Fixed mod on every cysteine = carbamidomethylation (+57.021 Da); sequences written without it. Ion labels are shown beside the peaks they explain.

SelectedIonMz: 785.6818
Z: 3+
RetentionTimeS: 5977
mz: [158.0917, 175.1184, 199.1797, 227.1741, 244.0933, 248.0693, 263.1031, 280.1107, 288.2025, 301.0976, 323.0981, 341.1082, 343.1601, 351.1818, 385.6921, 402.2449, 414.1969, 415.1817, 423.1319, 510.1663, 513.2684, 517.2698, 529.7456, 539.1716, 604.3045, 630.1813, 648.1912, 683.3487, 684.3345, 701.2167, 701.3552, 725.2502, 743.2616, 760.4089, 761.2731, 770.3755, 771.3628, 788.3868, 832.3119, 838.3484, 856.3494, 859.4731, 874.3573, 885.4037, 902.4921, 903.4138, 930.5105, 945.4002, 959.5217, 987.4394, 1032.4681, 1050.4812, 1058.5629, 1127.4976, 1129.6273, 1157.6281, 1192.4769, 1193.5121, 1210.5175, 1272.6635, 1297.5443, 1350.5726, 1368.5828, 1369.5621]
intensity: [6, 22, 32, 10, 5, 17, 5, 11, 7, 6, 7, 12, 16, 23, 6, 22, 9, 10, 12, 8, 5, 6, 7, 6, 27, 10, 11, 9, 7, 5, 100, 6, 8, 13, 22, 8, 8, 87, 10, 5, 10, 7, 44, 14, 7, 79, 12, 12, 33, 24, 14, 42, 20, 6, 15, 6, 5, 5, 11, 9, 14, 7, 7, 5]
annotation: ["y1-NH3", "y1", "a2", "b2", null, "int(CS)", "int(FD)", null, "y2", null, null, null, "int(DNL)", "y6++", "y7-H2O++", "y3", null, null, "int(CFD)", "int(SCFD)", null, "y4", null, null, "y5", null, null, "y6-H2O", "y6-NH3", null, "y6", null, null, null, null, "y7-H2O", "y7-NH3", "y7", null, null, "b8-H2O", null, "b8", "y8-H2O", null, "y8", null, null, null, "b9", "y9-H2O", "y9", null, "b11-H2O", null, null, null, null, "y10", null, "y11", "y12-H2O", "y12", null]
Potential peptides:
1) LISD[Dehydrated]CSSEIASCFDSPSDNLR, outside chance, 30%
2) LISDCSSE[Dehydrated]IASCFDSPSDNLR, outside chance, 20%
3) LISDCS[Dehydrated]SEIASCFDSPSDNLR, outside chance, 15%
4) LISDCSS[Dehydrated]EIASCFDSPSDNLR, outside chance, 15%
5) anything else, outside chance, 20%
Measured neutral mass: 2354.024 Da

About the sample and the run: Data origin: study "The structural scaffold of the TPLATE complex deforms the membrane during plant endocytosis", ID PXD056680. The analysed material came from Arabidopsis thaliana. Proteolysis was carried out with trypsin.